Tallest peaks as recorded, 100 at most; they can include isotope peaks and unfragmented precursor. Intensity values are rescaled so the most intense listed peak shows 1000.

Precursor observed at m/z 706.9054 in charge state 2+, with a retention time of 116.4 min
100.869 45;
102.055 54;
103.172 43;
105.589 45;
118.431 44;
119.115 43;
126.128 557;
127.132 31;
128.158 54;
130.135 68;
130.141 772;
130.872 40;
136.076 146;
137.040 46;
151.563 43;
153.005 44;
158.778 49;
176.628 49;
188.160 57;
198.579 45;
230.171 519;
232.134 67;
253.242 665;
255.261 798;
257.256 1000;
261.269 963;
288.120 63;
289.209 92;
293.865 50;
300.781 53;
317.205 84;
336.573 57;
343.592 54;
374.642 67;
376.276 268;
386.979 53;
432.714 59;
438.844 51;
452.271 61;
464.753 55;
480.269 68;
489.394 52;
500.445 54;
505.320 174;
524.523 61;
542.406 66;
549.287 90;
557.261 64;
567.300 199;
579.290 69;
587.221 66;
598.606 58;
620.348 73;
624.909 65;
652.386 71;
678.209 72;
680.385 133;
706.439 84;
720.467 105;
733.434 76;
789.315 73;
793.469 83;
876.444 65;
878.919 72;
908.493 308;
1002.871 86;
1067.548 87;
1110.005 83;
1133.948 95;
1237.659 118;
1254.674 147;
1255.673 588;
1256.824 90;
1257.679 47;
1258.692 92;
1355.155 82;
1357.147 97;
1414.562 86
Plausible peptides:
1. (+229.16)-SYSILDEK(+229.16) (confidence 0.99)
Chemical formula: C58[13C]8H107N11[15N]2O20
Monoisotopic mass: 1411.7964 Da
Residues the ladder does not order: none
Interpreted peaks: E immonium = 102.055, tag reporter = 126.128, tag reporter = 127.132, tag reporter = 130.135, tag reporter = 130.141, Y immonium = 136.076, whole tag = 230.171, a1 = 289.209, b1 = 317.205, y1 = 376.276, a2 = 452.271, b2 = 480.269, y2 = 505.320, b3-H2O = 549.287, b3 = 567.300, y3 = 620.348, a4 = 652.386, b4 = 680.385, y4 = 733.434, b5 = 793.469, b6 = 908.493

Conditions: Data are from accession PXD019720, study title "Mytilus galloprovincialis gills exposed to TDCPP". Material from Mytilus galloprovincialis was analysed. Experimental condition: run type: fraction series; material: gills; mixed conditions: control, solvent control (acetone) and TDCPP 10 µg/L at 7 and 28 days; extract: high pH reversed-phase peptide fraction; fraction: fraction 3. Digested with trypsin. Mass spectrometer used: LTQ Orbitrap Elite.